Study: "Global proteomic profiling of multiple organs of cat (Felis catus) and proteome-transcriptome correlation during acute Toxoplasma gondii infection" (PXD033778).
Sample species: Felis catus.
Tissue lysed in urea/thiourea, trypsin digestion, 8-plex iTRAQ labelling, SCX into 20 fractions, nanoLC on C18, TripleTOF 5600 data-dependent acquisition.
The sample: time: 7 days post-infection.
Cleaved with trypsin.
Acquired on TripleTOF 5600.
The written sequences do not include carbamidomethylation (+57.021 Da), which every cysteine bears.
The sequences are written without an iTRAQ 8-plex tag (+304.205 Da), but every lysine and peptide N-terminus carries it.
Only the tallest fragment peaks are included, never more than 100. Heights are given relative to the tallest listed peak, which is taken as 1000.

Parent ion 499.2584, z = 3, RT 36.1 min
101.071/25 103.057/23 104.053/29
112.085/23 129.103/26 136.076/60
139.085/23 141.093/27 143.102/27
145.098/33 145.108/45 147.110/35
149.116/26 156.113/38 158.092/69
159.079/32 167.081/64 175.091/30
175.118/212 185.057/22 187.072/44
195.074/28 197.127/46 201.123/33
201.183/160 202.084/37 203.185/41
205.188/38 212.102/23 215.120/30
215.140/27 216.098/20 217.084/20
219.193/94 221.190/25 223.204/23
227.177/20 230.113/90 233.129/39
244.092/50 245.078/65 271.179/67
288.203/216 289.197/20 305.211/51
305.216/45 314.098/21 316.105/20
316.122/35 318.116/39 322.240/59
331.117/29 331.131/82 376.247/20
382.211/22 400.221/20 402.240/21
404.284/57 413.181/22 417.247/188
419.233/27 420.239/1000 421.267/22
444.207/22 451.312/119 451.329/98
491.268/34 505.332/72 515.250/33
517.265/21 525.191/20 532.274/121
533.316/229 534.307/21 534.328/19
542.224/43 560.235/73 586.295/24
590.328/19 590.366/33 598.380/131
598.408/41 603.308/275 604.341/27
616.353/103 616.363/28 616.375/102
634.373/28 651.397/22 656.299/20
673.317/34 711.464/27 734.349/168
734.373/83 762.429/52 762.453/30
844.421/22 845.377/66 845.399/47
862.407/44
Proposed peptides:
  DLTQMADELR	99%
Modifications: only the fixed ones; Molecular formula: C55[13C]7H106N17[15N]O22S; Monoisotopic mass: 1494.7655 Da; Error: -8.1 ppm; Explained intensity: 53%; Bonds covered: 9 of 9; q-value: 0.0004; Organism: Felis catus; Order not fixed by the main ion series: none
What each peak is:
- b1, 420.239
- y5, 603.308
- b2, 533.316
- y2, 288.203
- y1, 175.118
- y3, 417.247
- y6, 734.349
- y4, 532.274
- int. TQ, 230.113
- a2, 505.332
- y1-NH3, 158.092
- y2-NH3, 271.179
- y7-NH3, 845.377
- int. DE, 245.078
- b4, 762.429
- cleaved tag, 305.211
- int. LT-H2O, 197.127
- int. AD, 187.072
- y7, 862.407
- y4-NH3, 515.250
- immonium M, 104.053
- b3, 634.373
- b3-H2O, 616.363
- int. LT, 215.140
- immonium Q, 101.071
- int. TQ-H2O, 212.102
- y3-NH3, 400.221